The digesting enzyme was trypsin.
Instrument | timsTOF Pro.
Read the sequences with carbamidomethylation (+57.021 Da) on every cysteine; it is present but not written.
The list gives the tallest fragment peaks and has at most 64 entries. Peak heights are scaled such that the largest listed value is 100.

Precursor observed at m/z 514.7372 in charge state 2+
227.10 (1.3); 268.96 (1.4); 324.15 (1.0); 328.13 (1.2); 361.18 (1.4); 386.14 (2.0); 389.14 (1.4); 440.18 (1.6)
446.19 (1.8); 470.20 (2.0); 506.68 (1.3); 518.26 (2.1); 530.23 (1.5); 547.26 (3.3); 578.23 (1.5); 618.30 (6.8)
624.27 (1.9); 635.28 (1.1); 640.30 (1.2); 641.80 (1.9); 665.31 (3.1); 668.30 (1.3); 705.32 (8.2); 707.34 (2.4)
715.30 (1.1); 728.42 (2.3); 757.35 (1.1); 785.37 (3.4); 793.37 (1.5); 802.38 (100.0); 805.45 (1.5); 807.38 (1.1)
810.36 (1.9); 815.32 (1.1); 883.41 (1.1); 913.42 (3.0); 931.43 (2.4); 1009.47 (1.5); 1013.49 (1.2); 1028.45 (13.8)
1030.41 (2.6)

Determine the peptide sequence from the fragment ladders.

For precursor m/z 514.7372 and charge 2+: neutral mass 1027.460 Da.

Beginning at water plus a proton (19.018), read the y ions from the C-terminus:
y? 361.18: +342.16 = maybe R + W; order not shown
y? 547.26: +186.08 = W
y? 618.30: +71.04 = A
y? 705.32: +87.02 = S
y? 802.38: +97.06 = P
y? 931.43: +129.05 = E
From the end of the y ladder to the whole peptide (MH+): 97.04 = P

In the b series, reading runs from the N-terminus and begins at a proton (1.007):
b? 324.15: +323.14 = maybe H + W; order not shown
b? 668.30: +344.15 = a gap (residues unknown)
Taking water and the last b ion from MH+ leaves 342.16 = a gap (residues unknown)

The steps fix PEPSAW(342.16 Da), where a mass stands for residues that they leave open.

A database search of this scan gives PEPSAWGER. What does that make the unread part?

Gap 342.16 -> GER (342.165)
Peptide mass: 1027.472 Da (calculated).

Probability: 99%
Peaks accounted for:
324.15  b3
361.18  y3
530.23  y4-NH3
547.26  y4
618.30  y5
640.30  a6
668.30  b6
705.32  y6
785.37  y7-NH3
802.38  y7
913.42  y8-H2O
931.43  y8